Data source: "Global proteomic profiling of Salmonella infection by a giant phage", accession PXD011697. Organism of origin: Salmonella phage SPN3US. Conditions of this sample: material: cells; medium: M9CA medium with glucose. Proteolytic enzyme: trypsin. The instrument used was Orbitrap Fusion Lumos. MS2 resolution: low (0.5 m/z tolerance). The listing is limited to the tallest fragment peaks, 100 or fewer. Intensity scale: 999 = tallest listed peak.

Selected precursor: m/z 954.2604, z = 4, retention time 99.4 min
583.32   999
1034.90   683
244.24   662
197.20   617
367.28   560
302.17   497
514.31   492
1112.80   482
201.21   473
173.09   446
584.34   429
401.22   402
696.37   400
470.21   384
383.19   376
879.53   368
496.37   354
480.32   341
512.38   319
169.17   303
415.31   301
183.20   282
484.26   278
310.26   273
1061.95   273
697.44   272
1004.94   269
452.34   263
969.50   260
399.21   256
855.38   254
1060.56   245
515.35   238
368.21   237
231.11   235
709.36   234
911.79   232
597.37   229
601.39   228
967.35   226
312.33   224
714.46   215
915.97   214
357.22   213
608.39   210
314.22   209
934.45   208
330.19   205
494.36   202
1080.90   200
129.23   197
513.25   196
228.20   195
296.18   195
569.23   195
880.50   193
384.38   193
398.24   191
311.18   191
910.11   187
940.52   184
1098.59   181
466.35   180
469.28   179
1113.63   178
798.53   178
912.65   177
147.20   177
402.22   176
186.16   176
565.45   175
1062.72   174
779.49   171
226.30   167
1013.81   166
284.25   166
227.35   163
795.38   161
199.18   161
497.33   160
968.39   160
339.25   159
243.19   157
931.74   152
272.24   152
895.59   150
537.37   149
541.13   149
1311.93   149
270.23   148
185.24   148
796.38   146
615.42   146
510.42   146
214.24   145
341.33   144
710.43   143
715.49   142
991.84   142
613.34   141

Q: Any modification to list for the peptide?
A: Yes, it is modified: oxidation on M25.

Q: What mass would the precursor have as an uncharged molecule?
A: First m/z − 1.00728, then × 4: 3813.012 Da.

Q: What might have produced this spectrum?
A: VTEALSIPVIGIGAGNVTDGQILVM[Oxidation]HDAFGITGGHIPK
Match probability: 98%

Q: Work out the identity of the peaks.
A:
ion	m/z
y1	147.20
a2	173.09
b2	201.21
y2	244.24
a3	302.17
b3	330.19
y3-H2O	339.25
y3	357.22
b4-H2O	383.19
b4	401.22
y4	494.36
b5	514.31
b6-H2O	583.32
b6-H2O isotope	584.34
b6	601.39
y6	608.39
b7-H2O	696.37
y7	709.36
b7	714.46
y15++	798.53
y9	879.53
y9 isotope	880.50

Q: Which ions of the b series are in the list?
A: b2, b3, b4, b5, b6 and b7.

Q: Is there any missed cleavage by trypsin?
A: None present.

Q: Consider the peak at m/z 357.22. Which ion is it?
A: At m/z 357.22: y3, corresponding to the last 3 residues (IPK), charge 1+.

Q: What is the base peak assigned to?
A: Peak at m/z 583.32, assigned b6-H2O: the first 6 residues (VTEALS), charge 1+ after loss of water.